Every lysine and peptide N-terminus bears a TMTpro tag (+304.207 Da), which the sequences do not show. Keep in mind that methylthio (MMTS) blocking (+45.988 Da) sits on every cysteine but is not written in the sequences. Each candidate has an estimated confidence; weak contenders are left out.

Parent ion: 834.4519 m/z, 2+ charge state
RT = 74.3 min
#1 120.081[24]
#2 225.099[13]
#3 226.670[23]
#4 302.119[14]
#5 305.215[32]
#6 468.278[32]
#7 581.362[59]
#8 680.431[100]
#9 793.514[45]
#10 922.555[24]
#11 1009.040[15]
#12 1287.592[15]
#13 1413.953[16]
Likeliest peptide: YIVLEEEDGAIL (fairly confident, 90%)
Precursor error: -5.8 ppm; Explained intensity: 71%; Bond coverage: 5 of 11; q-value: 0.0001; Order not shown by the fragments: E6-L12
Ions assigned:
b3 680.43
b2 581.36
b4 793.51
intact tag 305.22
b1 468.28
b5 922.56

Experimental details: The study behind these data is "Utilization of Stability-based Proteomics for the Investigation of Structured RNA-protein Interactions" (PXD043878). The sample derives from Homo sapiens. Experimental condition: strain: LNCaP; material: nuclear lysate. The sample was digested using trypsin. Spectra from Orbitrap Exploris 480, fragmentation method HCD.